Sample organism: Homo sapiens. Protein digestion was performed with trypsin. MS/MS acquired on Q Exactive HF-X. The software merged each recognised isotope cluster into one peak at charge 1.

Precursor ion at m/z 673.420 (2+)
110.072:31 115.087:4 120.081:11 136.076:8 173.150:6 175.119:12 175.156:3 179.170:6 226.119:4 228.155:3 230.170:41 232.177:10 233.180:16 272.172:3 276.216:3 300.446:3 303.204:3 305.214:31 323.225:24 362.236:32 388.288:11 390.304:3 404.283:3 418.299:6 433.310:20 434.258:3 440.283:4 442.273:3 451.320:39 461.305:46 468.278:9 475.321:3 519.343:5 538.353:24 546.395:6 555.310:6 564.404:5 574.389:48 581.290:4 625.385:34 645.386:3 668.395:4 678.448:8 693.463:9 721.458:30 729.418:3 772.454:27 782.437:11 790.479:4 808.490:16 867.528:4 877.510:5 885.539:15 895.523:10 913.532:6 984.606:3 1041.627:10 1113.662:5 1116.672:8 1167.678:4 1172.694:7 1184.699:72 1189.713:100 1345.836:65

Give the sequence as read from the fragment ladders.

The uncharged mass of the precursor at m/z 673.420 (2+) is 1344.825 Da.

y series | from C-terminus | start H2O + H+ (19.018):
y1 451.320: +432.302 = K(+304.21)
y2 538.353: +87.033 = S
y3 625.385: +87.032 = S
y4 772.454: +147.069 = F
y5 885.539: +113.085 = L/I
y6 984.606: +99.067 = V
MH+ - last y ion: 361.23 = G with the terminal +304.21

b series, read from the N-terminus, beginning at a proton (1.007):
b1 362.236: +361.229 = G with the terminal +304.21
b2 461.305: +99.069 = V
b3 574.389: +113.084 = L/I
b4 721.458: +147.069 = F
b5 808.490: +87.032 = S
b6 895.523: +87.033 = S
Subtracting water and the last b ion from MH+: 432.30 = K(+304.21)

Result: [TMTpro]-GVLFSSK[TMTpro], 1344.826 Da (calculated). Telling L from I takes more than these masses.

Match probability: 99%
Fragment assignments:
451.320,y1
538.353,y2
625.385,y3
772.454,y4
885.539,y5
984.606,y6
362.236,b1
461.305,b2
574.389,b3
721.458,b4
808.490,b5
895.523,b6
867.528,y5-18
790.479,b5-18
877.510,b6-18
433.310,a2
546.395,a3
693.463,a4
1345.836,precursor
120.081,immonium F
305.214,cleaved tag